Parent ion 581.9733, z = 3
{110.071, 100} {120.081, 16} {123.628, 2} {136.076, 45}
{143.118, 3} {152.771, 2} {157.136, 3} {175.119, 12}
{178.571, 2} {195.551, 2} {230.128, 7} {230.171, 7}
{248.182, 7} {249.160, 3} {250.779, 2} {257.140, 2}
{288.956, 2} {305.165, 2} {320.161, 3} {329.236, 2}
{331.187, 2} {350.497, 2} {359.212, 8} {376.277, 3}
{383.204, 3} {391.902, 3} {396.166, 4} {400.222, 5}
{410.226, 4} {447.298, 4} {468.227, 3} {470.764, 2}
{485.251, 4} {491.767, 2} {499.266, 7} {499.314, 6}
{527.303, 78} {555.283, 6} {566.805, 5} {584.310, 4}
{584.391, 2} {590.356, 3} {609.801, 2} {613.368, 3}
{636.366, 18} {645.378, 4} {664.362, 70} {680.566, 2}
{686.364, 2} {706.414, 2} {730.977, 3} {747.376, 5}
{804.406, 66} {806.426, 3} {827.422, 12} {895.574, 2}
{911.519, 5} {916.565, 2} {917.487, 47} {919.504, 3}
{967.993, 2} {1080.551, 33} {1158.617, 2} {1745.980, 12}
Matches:
1. [TMT6plex]-EPAHYLGYVYFR	confident
Modifications: a TMT 6/10/11-plex tag on the N-terminus | Formula: C82[13C]4H119N18[15N]O20 | Theoretical neutral mass: 1742.8983 Da | Precursor error: -0.1 ppm | Bonds covered: 8 of 11 | Protein's organism: Mus musculus
Peak assignments: 175.119 [y1], 485.251 [y3], 747.376 [y5], 804.406 [y6], 917.487 [y7], 1080.551 [y8], 359.212 [b1], 527.303 [b3], 664.362 [b4], 827.422 [b5], 470.764 [b6++], 499.266 [b7++], 305.165 [y2-NH3], 468.227 [y3-NH3], 499.314 [a3], 636.366 [a4], 320.161 [internal-GYV], 110.071 [Imm-H], 120.081 [Imm-F], 136.076 [Imm-Y], 230.171 [whole tag]

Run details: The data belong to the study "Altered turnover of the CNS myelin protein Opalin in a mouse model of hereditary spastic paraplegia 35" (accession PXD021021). The sample analysed here came from Mus musculus. Sample details: material: brain myelin; mixed conditions: wild type and FA2H knockout at 6, 13 and 17 months. Proteolysis: trypsin. The data come from LTQ Orbitrap Velos. Note that fragments of known charge are reported as if singly charged.